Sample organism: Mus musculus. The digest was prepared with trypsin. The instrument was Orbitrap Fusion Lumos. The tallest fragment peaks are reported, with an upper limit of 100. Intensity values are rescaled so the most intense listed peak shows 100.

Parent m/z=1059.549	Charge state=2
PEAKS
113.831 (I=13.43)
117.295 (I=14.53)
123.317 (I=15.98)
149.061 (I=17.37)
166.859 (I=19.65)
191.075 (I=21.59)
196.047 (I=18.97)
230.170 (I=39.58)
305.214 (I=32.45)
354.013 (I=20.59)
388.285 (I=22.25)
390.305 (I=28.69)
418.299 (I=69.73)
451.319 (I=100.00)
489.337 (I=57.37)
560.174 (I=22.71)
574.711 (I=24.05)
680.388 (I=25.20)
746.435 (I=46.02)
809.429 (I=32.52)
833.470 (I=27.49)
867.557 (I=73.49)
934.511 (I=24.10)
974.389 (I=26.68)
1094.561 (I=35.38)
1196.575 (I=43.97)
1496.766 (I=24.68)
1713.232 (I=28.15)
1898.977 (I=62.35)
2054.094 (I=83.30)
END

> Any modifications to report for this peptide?
Yes. Reportable: a TMTpro tag on the N-terminus, oxidation on M7 and a TMTpro tag on K13.

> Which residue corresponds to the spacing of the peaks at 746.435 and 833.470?
Spacing 87.035 -> serine (S), residue mass 87.032.

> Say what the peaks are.
* 305.214 = whole tag
* 390.305 = a1
* 418.299 = b1
* 451.319 = y1
* 489.337 = b2
* 680.388 = y3
* 746.435 = b4
* 809.429 = y4
* 833.470 = b5
* 934.511 = b6
* 1196.575 = b8

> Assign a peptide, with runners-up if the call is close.
[TMTpro]-LAQESTM[Oxidation]DIENDK[TMTpro]
How sure: 0.99
Also possible: none close